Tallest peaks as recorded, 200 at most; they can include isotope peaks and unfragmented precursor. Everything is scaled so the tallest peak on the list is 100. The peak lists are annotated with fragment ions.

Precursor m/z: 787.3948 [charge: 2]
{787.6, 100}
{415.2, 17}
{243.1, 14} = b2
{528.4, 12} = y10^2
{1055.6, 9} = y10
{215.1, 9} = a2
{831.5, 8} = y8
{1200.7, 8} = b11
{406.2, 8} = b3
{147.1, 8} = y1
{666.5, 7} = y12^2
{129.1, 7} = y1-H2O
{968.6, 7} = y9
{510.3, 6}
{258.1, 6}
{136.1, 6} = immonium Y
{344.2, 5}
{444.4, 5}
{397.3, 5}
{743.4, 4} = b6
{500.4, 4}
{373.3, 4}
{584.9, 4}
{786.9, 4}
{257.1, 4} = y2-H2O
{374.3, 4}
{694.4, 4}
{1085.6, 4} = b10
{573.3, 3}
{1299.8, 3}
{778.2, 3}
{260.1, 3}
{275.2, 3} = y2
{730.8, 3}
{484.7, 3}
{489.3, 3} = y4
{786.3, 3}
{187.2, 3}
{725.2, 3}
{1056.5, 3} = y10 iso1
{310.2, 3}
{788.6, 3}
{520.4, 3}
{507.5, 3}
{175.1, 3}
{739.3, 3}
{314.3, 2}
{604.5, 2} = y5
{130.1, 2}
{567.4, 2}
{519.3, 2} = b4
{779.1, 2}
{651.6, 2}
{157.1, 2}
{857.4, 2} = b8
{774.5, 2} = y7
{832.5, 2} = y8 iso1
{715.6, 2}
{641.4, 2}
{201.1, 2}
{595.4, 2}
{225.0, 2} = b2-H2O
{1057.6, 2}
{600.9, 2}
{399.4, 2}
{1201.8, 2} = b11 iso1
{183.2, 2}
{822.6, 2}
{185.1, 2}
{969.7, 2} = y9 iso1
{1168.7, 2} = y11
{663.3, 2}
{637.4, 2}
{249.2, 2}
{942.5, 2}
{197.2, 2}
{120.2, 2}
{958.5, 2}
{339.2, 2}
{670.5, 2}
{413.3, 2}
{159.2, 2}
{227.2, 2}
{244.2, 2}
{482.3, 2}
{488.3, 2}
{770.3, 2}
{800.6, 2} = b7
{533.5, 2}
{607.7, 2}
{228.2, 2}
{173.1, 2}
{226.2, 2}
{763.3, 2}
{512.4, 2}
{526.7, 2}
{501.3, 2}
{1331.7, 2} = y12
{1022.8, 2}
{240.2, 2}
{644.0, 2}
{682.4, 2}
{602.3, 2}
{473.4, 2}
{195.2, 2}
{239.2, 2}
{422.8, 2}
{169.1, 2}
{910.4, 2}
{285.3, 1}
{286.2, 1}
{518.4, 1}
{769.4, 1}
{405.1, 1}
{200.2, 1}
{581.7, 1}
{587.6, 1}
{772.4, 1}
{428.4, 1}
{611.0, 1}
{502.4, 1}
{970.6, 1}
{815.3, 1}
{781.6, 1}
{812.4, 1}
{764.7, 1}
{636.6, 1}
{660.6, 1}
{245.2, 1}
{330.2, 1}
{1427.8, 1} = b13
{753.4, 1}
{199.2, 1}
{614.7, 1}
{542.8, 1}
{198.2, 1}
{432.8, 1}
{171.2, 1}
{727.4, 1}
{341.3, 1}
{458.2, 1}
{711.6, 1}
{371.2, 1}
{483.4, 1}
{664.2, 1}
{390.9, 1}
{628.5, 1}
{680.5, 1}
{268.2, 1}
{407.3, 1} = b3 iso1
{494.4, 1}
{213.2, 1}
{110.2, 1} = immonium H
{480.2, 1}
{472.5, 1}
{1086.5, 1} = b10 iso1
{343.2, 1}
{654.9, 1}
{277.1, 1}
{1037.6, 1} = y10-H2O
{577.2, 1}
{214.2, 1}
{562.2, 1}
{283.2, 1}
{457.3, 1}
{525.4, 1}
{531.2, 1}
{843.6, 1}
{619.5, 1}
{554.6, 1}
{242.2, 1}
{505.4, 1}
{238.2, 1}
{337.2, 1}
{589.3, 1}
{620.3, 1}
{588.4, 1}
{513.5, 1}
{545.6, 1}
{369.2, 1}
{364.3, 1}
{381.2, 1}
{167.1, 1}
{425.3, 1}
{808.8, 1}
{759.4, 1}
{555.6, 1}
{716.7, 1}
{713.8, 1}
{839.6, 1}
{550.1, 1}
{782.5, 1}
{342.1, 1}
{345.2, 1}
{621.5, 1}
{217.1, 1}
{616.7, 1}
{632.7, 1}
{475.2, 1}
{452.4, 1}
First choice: IEYLSHGGLDDVQK
Match confidence: confident, 99%
Chemical formula: C69H108N18O24
Mass error: -2.1 ppm
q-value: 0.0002
Precursor neutral mass: 1572.775 Da
Residues whose order the peaks leave open: I1-E2

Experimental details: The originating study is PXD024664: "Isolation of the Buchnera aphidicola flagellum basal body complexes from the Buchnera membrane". Species of origin: Buchnera aphidicola str. APS (Acyrthosiphon pisum). The sample: strain: APS (symbiont of Acyrthosiphon pisum); material: Buchnera cells isolated from pea aphids; host: Acyrthosiphon pisum line LSR1, 4th instar. For digestion, trypsin was used. The mass spectrometer used for acquisition was Orbitrap Fusion. Low-resolution MS/MS; allow 0.5 m/z on fragment masses.